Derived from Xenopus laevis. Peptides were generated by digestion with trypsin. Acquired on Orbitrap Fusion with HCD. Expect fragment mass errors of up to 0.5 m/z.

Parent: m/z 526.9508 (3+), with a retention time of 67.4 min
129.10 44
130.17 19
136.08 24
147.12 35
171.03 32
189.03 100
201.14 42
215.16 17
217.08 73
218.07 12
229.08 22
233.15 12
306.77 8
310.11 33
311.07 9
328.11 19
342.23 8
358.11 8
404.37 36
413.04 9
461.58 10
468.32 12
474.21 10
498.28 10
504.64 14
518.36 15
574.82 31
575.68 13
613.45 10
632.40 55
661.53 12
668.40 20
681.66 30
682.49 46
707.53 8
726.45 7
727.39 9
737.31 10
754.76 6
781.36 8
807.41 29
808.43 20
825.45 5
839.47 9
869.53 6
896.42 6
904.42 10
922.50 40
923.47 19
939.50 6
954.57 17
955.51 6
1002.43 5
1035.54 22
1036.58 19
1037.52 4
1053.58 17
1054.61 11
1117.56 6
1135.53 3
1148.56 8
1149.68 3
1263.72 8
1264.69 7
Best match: SEVDLLDIRVEYK
Match confidence: 99%
Next best: none close
Modified residues: none | Intensity explained: 53% | Cleavages seen: 9 of 12 | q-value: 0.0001 | Protein: Annexin (anxa11.S, Q641H0) | Position in protein: 459-471 | Species: Xenopus laevis
Peak assignments: 129.10 [y1-H2O], 136.08 [immonium Y], 147.12 [y1], 189.03 [a2], 217.08 [b2], 310.11 [y2], 404.37 [y6^2], 461.58 [y7^2], 498.28 [y12^3], 518.36 [y8^2], 574.82 [y9^2], 632.40 [y10^2], 681.66 [y11^2], 807.41 [y6], 922.50 [y7], 923.47 [y7 13C], 1035.54 [y8], 1148.56 [y9], 1149.68 [y9 13C], 1263.72 [y10], 1264.69 [y10 13C]